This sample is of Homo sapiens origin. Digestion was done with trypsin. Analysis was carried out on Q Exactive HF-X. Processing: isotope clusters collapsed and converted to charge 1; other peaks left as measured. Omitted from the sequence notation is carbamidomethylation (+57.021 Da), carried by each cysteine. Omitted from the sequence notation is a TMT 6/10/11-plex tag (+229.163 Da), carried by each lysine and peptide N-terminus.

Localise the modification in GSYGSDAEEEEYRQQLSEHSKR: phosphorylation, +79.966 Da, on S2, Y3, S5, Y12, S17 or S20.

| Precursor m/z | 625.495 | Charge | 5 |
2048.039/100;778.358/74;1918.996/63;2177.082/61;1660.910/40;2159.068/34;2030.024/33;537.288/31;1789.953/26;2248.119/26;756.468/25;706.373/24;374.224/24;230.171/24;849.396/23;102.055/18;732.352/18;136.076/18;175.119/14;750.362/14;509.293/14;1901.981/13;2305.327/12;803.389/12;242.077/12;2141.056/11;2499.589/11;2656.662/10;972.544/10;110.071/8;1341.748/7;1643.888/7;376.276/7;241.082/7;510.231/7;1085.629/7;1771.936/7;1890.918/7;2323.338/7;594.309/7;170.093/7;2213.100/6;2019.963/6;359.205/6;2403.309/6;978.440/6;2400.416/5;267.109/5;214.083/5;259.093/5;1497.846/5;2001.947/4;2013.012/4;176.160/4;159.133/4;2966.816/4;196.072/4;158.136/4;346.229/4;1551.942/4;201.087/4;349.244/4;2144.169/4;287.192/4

The ions b3 at 537.288 and b4 at 594.309 fit S5 and not Y3. On the basis of b2 at 374.224, b3 at 537.288 and b4 at 594.309, the site that fits is S5, not S2. The ions y13 at 1918.996, y14 at 2048.039 and y15 at 2177.082 fit S5 and not Y12. The modification resides on S5; written in full, GSYGS[Phospho]DAEEEEYRQQLSEHSKR.

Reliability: 0.99
Assigned peaks:
mz,ion
175.12,y1
756.47,y4
972.54,y6
1085.63,y7
1341.75,y9
1497.85,y10
1660.91,y11
1789.95,y12
1919.00,y13
2048.04,y14
2177.08,y15
2248.12,y16
287.19,b1
374.22,b2
537.29,b3
594.31,b4
1643.89,y11-17
1771.94,y12-18
1901.98,y13-17
2030.02,y14-18
2159.07,y15-18
778.36,b6-98
849.40,b7-98
978.44,b8-98
346.23,a2
509.29,a3
201.09,int(AE)
241.08,int(EE-18)
259.09,int(EE)
267.11,int(EH)
102.06,imm(E)
110.07,imm(H)
136.08,imm(Y)
230.17,intact tag